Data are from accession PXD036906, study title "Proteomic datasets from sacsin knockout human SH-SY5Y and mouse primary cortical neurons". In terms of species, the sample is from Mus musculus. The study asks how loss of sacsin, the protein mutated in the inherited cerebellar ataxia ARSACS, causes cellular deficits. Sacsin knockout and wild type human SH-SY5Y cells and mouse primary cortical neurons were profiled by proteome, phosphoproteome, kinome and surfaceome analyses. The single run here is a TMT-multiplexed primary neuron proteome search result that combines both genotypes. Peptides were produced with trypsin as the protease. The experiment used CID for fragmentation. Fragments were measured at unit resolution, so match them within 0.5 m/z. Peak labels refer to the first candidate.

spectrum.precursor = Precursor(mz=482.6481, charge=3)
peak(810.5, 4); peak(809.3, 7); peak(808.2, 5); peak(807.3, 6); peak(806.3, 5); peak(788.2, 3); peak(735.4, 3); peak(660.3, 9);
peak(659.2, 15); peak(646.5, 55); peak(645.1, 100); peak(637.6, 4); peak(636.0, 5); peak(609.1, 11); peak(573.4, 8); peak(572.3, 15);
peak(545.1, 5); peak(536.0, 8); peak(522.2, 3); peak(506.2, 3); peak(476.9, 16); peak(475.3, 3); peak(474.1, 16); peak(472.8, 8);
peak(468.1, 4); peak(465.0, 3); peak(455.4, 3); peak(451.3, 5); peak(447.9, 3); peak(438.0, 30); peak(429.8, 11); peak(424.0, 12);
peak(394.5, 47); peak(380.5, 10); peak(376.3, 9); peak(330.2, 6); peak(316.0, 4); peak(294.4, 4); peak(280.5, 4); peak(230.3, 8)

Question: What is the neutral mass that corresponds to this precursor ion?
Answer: Applying (m/z − 1.00728) × 3 yields 1444.922 Da.

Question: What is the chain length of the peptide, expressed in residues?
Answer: Peptide length = 7 residues.

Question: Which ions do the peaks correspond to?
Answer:
  376.3 y1 +K[+229.1629]
  572.3 y3 +PV
  659.2 y4 +S
  438.0 b4(2+)
  536.0 b6(2+) +PV
  394.5 y5(2+) or b3(2+)
  476.9 p-18(3+)

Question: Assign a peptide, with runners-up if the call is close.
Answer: [+229.1629]-K[+229.1629]AESPVK[+229.1629]
Est. probability: 0.99

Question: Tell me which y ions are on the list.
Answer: y1, y3 and y4.